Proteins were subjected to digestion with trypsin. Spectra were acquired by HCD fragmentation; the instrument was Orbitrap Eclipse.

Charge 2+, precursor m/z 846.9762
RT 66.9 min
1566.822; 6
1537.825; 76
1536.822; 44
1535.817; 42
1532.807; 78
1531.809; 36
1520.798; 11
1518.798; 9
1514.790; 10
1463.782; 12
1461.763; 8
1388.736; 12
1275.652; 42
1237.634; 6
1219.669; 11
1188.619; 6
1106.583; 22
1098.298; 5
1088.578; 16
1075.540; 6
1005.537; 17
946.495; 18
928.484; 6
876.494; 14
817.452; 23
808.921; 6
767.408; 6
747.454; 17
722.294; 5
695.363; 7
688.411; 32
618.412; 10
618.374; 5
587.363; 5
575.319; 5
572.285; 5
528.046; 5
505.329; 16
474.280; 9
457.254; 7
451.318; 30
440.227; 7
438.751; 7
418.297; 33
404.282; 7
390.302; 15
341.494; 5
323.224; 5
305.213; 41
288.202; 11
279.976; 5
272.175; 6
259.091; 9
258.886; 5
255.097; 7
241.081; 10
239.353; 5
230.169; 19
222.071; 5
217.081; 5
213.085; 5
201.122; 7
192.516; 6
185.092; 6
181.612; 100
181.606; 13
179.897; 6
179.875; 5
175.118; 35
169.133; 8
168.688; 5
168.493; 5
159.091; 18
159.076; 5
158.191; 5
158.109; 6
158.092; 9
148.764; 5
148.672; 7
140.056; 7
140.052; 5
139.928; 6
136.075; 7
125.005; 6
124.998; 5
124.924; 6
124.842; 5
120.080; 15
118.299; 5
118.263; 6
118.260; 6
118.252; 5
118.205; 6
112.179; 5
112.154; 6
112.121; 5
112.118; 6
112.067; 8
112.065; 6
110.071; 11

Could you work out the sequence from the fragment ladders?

With m/z 846.9762 and charge 2+, the precursor has a neutral mass of 1691.938 Da.

Starting from water plus a proton (19.018), the y series reads from the C-terminus:
y1 175.118: +156.100 = R
y2 288.202: +113.084 = L/I
y3 474.280: +186.078 = W
y4 587.363: +113.083 = L/I
y5 688.411: +101.048 = T
y6 817.452: +129.041 = E
y7 946.495: +129.043 = E
y8 1075.540: +129.045 = E
y9 1188.619: +113.079 = L/I
y10 1275.652: +87.033 = S
MH+ exceeds the last y ion by 417.29, corresponding to L/I with the terminal +304.21

b series (read from the N-terminus; start 1.007, a proton):
b1 418.297: +417.290 = L/I with the terminal +304.21
b2 505.329: +87.032 = S
b3 618.412: +113.083 = L/I
b4 747.454: +129.042 = E
b5 876.494: +129.040 = E
b6 1005.537: +129.043 = E
b7 1106.583: +101.046 = T
b8 1219.669: +113.086 = L/I
Step from the last b ion to MH+ less water: 455.27 = a gap of unknown composition

Matched to [+304.2071]-LSLEEETLWLR, 1691.942 Da calc. The ladders do not distinguish L from I.

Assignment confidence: very high, 99%
Fragment matches: 158.092 (y1-NH3), 159.091 (immonium W), 175.118 (y1), 288.202 (y2), 305.213 (whole tag), 390.302 (a1), 418.297 (b1), 457.254 (y3-NH3), 474.280 (y3), 505.329 (b2), 587.363 (y4), 618.412 (b3), 688.411 (y5), 747.454 (b4), 817.452 (y6), 876.494 (b5), 928.484 (y7-H2O), 946.495 (y7), 1005.537 (b6), 1075.540 (y8), 1088.578 (b7-H2O), 1106.583 (b7), 1188.619 (y9), 1219.669 (b8), 1275.652 (y10)